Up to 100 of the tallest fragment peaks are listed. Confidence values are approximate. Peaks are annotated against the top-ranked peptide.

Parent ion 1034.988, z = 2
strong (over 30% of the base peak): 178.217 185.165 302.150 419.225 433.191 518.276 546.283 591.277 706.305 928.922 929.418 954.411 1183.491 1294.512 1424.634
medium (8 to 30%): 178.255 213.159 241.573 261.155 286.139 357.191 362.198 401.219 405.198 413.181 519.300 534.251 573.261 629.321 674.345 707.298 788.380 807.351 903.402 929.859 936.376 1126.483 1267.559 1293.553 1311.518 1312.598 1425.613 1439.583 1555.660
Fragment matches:
  261.155 y3+
  362.198 y4+
  419.225 y5+
  534.251 y6+
  591.277 y7+
  706.305 y8+
  807.351 y9+
  954.411 y10+
  1126.483 y12+
  1183.491 y13+
  1424.634 y15+
  1555.660 y16+
  928.922 y19++
  213.159 b2+
  401.219 y5-H2O+
  573.261 y7-H2O+
  1293.553 y14-H2O+
  1294.512 y14-NH3+
  185.165 a2+
  302.150 PGF internal
  433.191 PGFM internal
  929.418 y19++ 13C
ID: VIPGFMLQGGDFTN(deam)GDGTGGK (very high, 99%)
Monoisotopic mass: 2067.9572 Da; Intensity explained: 66%; Neutral mass: 2067.961 Da

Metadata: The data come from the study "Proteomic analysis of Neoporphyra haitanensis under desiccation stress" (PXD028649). Biological source: Pyropia haitanensis. Conditions of this sample: material: thalli; treatment: desiccation to 5% relative water content. The digest was prepared with trypsin. Recorded with HCD fragmentation (instrument: Orbitrap Fusion Lumos).